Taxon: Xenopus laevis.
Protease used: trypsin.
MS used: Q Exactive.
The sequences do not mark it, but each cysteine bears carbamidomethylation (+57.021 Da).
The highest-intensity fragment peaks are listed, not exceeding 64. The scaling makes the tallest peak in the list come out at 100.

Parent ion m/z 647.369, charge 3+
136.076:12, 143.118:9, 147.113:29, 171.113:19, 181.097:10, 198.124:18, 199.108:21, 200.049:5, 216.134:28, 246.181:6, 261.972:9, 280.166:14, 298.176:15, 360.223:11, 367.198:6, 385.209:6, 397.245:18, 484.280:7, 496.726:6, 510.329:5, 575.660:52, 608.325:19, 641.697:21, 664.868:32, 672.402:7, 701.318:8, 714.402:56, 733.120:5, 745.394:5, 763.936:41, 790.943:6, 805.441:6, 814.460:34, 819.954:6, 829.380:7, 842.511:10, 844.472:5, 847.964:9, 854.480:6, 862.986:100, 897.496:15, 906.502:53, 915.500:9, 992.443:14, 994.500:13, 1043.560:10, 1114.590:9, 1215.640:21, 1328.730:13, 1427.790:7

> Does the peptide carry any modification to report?
No reportable modification.

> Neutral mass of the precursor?
Evaluating 3 × (m/z − 1.00728) gives 1939.085 Da.

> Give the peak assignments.
y16^2: 862.986
y13^2: 714.402
y17^2: 906.502
y16^3: 575.660
y14^2: 763.936
y15^2: 814.460
y12^2: 664.868
y1: 147.113
b2: 216.134
b2-NH3: 199.108
y11: 1215.640
precursor-NH3^3: 641.697
int(AV): 171.113
y11^2: 608.325
int(PTVV): 397.245
b2-H2O: 198.124
b17^2: 897.496
b6-NH3^2: 298.176
y12: 1328.730
y3: 360.223
y9: 1043.560
y10: 1114.590
b16^2: 847.964
y8: 915.500
int(AV-CO): 143.118
y13: 1427.790
y16-NH3^2: 854.480
y2: 246.181
int(SPTV): 385.209
b15^2: 790.943
int(PTVVI): 510.329
y6: 745.394

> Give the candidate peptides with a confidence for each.
1. KSPTVVITAQAVRNDNVK: secure